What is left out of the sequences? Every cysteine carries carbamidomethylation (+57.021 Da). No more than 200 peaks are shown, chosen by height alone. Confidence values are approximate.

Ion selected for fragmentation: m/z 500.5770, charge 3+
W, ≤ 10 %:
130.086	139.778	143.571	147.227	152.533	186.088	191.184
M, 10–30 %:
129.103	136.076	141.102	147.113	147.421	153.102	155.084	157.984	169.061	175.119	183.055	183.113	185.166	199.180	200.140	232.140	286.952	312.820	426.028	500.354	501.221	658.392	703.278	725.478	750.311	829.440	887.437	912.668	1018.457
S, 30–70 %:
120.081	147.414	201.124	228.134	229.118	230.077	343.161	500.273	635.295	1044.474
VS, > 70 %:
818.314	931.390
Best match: LDNILLDSDGHCK, 0.99
Formula: C62H102N18O23S; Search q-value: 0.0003; Measured neutral mass: 1498.709 Da
Annotated peaks: 129.103: y1-H2O+, 130.086: y1-NH3+, 147.113: y1+, 200.140: internal NI-CO, 201.124: a2+, 228.134: internal NI, 229.118: b2+, 230.077: internal DN, 343.161: b3+, 703.278: y6+, 818.314: y7+, 931.390: y8+, 1044.474: y9+

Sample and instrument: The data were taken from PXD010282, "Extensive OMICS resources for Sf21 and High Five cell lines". The study's record names Spodoptera frugiperda and Trichoplusia ni. Sample conditions: strain: High Five; material: cells; extract: tryptic peptides, high pH reversed-phase prefractionated; method: MaxQuant Andromeda peak list, HCD FTMS. The peptides come from proteins digested with trypsin. Fragment peaks have been charge-reduced to 1+ wherever their charge could be determined.